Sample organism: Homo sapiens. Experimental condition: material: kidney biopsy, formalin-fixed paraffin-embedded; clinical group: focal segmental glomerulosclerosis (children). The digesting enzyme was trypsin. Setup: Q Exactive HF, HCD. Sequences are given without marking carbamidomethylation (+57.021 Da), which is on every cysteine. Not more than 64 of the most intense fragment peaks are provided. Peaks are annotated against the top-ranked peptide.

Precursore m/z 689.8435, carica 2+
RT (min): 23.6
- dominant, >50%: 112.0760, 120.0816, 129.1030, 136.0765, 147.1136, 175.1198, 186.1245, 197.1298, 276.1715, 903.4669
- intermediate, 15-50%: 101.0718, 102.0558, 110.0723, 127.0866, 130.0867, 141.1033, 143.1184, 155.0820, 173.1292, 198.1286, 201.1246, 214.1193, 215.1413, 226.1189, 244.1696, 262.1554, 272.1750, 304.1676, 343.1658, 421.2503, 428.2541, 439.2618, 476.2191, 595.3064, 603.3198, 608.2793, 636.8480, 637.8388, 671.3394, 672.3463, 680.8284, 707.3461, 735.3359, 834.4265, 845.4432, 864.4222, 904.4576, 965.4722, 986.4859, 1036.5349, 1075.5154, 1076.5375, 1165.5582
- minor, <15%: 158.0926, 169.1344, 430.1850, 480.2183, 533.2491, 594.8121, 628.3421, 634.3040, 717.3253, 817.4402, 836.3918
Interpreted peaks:
- 101.07: imm Q
- 120.08: imm F
- 129.10: a1
- 130.09: y1-NH3
- 147.11: y1
- 276.17: a2
- 304.17: b2
- 476.22: b4
- 480.22: y4
- 608.28: y5
- 672.35: b6
- 680.83: precursor-H2O++
- 707.35: y6
- 903.47: y8
- 986.49: b9
- 1075.52: y10
Putative peptide: K[Formyl]FGDPVVQSDMK (very likely)
PTMs: formylation on K1 | Theoretical neutral mass: 1377.6599 Da | Mass error: +9.1 ppm | Intensity explained: 32% | Backbone bonds with an ion: 7 of 11 | Species: Homo sapiens | Residues whose order the peaks leave open: K1-F2, G3-D4, P5-V6, D10-M11